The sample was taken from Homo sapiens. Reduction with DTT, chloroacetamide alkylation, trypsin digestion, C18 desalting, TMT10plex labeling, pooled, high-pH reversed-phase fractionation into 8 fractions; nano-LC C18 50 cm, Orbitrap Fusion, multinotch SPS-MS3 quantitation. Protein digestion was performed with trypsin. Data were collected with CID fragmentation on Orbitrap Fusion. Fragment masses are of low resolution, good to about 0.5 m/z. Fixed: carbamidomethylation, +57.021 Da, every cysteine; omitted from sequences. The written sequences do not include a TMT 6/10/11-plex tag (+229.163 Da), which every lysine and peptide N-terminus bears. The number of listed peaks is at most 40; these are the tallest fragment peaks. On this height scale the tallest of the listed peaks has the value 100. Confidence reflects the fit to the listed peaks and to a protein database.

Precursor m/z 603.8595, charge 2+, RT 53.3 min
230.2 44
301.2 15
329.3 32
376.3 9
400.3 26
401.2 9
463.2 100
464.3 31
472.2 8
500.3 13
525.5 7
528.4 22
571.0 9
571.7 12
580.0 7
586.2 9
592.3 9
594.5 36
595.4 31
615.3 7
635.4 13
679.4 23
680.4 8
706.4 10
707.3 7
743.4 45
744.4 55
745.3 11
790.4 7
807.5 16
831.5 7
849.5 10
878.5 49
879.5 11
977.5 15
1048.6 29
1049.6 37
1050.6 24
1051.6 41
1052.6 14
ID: VAQSESK (secure)
Modifications: only the fixed ones
Calculated monoisotopic mass: 1205.7021 Da
Error: +1.9 ppm
Explained intensity: 57%
Bond coverage: 6 of 6
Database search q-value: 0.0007
Taxon: Homo sapiens
Measured neutral mass: 1205.704 Da
Explained peaks: y1 (376.3) | y2 (463.2) | y3 (592.3) | y4 (679.4) | y5 (807.5) | y6 (878.5) | b1 (329.3) | b2 (400.3) | b3 (528.4) | b4 (615.3) | b5 (744.4) | b6 (831.5) | y5-NH3 (790.4) | a1 (301.2) | a3 (500.3) | p-H2O++ (594.5) | b2 13C (401.2) | y2 13C (464.3) | y4 13C (680.4) | b5 13C (745.3) | y6 13C (879.5)